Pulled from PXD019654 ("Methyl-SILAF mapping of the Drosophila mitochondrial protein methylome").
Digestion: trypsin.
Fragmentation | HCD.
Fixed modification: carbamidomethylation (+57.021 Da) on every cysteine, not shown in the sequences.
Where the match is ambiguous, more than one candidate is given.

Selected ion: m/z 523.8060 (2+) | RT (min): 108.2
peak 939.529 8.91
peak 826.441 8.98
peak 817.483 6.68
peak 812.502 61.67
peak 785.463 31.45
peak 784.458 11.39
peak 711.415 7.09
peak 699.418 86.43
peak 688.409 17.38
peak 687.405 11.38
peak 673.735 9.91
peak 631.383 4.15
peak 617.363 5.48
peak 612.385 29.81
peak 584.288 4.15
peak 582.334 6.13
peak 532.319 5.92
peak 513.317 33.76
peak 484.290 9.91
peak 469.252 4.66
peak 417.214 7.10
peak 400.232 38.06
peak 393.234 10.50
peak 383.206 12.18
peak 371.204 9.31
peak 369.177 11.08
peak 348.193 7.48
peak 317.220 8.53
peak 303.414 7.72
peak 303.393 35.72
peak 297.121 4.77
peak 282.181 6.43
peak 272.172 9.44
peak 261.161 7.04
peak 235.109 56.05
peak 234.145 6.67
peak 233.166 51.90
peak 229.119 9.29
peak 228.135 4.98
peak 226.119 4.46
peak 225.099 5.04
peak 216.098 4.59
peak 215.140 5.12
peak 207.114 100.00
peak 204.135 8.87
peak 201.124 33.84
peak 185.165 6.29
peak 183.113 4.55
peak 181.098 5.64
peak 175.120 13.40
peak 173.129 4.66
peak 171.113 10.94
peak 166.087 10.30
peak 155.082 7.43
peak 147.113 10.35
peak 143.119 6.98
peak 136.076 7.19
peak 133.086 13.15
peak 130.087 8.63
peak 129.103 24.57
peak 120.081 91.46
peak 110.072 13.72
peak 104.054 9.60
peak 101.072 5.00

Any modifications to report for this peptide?
No reportable modification.

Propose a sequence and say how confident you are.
{"SFLSVLPQR": "very high"}

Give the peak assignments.
175.120  y1 +R
400.232  y3 +PQ
513.317  y4 +L
612.385  y5 +V
699.418  y6 +S
812.502  y7 +L
235.109  b2 +SF
348.193  b3 +L
383.206  y3-NH3
417.214  b4-H2O
207.114  a2
173.129  LS-CO internal
183.113  LS-H2O internal
201.124  LS internal
226.119  PQ internal
233.166  FL-CO internal
261.161  FL internal
101.072  Q immonium
120.081  F immonium

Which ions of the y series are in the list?
y1, y3, y4, y5, y6 and y7.